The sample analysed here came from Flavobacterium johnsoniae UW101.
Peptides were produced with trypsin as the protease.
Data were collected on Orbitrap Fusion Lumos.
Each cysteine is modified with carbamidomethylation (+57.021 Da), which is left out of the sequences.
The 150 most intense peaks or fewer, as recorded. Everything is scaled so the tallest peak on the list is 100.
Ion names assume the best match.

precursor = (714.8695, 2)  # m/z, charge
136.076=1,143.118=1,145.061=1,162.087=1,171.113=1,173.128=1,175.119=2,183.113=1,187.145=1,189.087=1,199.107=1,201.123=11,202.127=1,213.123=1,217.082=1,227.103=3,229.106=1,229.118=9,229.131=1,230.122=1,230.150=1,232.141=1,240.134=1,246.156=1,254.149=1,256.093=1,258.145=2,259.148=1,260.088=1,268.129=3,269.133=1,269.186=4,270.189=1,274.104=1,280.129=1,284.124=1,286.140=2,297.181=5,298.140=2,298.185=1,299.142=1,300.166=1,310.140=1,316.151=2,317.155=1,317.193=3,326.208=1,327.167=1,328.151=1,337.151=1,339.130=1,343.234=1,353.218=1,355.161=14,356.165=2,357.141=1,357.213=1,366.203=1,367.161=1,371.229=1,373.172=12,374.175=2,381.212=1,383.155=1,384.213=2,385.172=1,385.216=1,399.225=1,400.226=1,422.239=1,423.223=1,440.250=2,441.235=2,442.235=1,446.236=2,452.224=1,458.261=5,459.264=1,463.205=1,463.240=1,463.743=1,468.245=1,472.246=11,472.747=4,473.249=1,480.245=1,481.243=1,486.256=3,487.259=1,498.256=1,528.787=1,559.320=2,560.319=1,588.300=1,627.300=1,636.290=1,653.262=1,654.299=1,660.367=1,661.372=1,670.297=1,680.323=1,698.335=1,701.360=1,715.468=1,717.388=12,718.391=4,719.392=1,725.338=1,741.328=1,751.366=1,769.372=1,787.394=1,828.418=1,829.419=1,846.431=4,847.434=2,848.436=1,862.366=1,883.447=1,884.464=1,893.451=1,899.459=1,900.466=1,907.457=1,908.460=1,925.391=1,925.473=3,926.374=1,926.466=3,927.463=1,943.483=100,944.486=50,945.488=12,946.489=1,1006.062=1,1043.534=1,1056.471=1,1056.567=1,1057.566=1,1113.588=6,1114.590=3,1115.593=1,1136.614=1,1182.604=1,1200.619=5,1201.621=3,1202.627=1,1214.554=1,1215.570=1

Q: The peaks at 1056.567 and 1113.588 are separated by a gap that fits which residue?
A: The observed gap, 57.021, agrees with the residue mass of glycine (G), 57.021.

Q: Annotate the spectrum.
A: y1 = 175.12, y2 = 246.16, y3 = 317.19, y4 = 446.24, y5 = 559.32, y6 = 660.37, y7 = 717.39, y8 = 846.43, y9 = 943.48, y9^2 = 472.25, y10 = 1056.57, y10^2 = 528.79, y11 = 1113.59, y12 = 1200.62, b2 = 229.12, b3 = 316.15, b4 = 373.17, b5 = 486.26, b8 = 769.37, y2-17 = 229.13, y3-17 = 300.17, y8-18 = 828.42, y9-18 = 925.47, y9-18^2 = 463.24, y12-18 = 1182.60, b3-18 = 298.14, b4-18 = 355.16, b5-18 = 468.25, b8-18 = 751.37, a2 = 201.12, a5 = 458.26, int. GL-28 = 143.12, int. SG = 145.06, int. GL = 171.11, int. PE-28 = 199.11, int. PE = 227.10, int. LSG-18 = 240.13, int. LSG = 258.15, int. PEG = 284.12, int. LSGL = 371.23, int. PEGT = 385.17, int. PEGTI = 498.26, int. PEGTIE = 627.30, a2 M+1 = 202.13, b2 M+1 = 230.12, int. LSG M+1 = 259.15, b3-18 M+1 = 299.14, b3 M+1 = 317.16, b4-18 M+1 = 356.17, b4 M+1 = 374.18, a5 M+1 = 459.26, y9-18^2 M+1 = 463.74, y9^2 M+1 = 472.75, y9^2 M+2 = 473.25, b5 M+1 = 487.26, y5 M+1 = 560.32, y6 M+1 = 661.37, y7 M+1 = 718.39, y7 M+2 = 719.39, y8-18 M+1 = 829.42, y8 M+1 = 847.43, y8 M+2 = 848.44, y9 M+1 = 944.49, y9 M+2 = 945.49, y9 M+3 = 946.49, y10 M+1 = 1057.57, y11 M+1 = 1114.59, y11 M+2 = 1115.59, y12 M+1 = 1201.62, y12 M+2 = 1202.63

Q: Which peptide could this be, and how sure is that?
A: DLSGLPEGTIEAAR
Assignment confidence: high, 99%

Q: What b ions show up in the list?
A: b2, b3, b4, b5 and b8.

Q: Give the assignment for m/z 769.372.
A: The peak at m/z 769.372 is b8: the first 8 residues (DLSGLPEG), charge 1+.